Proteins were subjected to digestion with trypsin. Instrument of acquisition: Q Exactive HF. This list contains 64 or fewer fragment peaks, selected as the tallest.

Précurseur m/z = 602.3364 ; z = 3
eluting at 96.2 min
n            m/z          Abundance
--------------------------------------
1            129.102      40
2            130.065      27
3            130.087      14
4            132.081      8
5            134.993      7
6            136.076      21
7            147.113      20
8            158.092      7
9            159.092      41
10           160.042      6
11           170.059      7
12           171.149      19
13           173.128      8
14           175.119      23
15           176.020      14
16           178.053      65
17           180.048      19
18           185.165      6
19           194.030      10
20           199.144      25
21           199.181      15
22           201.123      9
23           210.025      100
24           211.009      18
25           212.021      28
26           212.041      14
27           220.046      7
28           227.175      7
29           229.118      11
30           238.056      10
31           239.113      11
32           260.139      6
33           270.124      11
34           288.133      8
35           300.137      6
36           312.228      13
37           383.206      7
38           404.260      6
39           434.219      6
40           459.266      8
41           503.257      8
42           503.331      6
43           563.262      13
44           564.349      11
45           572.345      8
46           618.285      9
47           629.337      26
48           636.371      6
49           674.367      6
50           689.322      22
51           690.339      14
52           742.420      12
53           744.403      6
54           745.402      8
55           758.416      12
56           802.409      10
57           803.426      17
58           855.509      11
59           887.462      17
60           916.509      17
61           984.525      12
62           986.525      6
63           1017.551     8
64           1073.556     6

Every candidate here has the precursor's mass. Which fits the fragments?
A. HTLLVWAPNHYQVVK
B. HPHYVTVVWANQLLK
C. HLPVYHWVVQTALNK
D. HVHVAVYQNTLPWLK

A, HTLLVWAPNHYQVVK. Matched b and y ion counts: 7 for A, 1 for B, 1 for C and 1 for D.

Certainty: 99%
Peak assignments: 159.092 (imm(W)), 129.102 (y1-H2O), 136.076 (imm(Y)), 147.113 (y1), 887.462 (y7), 130.087 (y1-NH3), 984.525 (y8), 239.113 (b2), 564.349 (b5), 173.128 (y3^2), 636.371 (y5)